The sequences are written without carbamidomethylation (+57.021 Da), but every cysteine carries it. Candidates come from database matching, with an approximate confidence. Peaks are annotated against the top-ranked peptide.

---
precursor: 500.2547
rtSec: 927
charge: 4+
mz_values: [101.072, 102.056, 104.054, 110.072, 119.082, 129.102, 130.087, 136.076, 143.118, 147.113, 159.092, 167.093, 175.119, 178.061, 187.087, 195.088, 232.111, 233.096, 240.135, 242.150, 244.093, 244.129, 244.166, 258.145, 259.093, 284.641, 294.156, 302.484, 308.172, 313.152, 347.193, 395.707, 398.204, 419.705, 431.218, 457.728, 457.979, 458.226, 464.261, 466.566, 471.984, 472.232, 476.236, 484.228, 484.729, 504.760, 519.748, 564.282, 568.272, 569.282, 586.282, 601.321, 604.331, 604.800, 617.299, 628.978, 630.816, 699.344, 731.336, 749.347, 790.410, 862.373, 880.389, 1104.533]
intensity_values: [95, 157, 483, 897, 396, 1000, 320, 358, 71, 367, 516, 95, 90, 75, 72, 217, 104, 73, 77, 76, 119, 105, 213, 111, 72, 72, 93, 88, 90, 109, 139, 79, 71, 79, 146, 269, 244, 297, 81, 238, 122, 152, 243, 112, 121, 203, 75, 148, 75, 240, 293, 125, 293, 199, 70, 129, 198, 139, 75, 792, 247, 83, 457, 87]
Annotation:
102.06,imm E
110.07,imm H
129.10,y1-18
130.09,y1-17
143.12,a2
147.11,y1
159.09,imm W
167.09,int. GH-28
195.09,int. GH
244.09,int. NE
258.15,y2-18
294.16,y5-17(2+)
308.17,b3
347.19,y3
395.71,y6(2+)
398.20,b8(2+)
431.22,int. HGVH
457.73,y16(4+)
457.98,y16(4+) 13C
458.23,y4-18
464.26,b5
466.57,y12(3+)
471.98,y17(4+)
472.23,y17(4+) 13C
476.24,y4
504.76,b10(2+)
564.28,y15(3+)
569.28,b11(2+)
601.32,b6
604.33,y5
604.80,b12(2+)
628.98,y17(3+)
630.82,y11(2+)
699.34,y12(2+)
790.41,y6
1104.53,y9
Suggested sequence: LGHGVHHGVNEAWKEAEK
Confidence: confident, 99%
PTMs: none
Calculated mass: 1996.9868 Da
Mass error: +1.5 ppm
Bonds covered: 15 of 17
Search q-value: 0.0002
Protein: Suprabasin (SBSN, Q6UWP8)
Taxon: Homo sapiens
Observed mass: 1996.990 Da
Residues the ladder does not order: G4-V5, A16-E17

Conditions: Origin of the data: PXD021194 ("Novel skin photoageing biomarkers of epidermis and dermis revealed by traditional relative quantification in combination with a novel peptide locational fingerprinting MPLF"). Organism of origin: Homo sapiens. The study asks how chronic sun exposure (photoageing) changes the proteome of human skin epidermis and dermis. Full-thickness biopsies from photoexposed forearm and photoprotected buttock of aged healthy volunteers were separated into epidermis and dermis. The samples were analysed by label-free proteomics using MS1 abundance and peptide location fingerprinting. Sample details: material: skin epidermis. The protease used was trypsin. For these measurements the instrument was Q Exactive and fragmentation was done by HCD.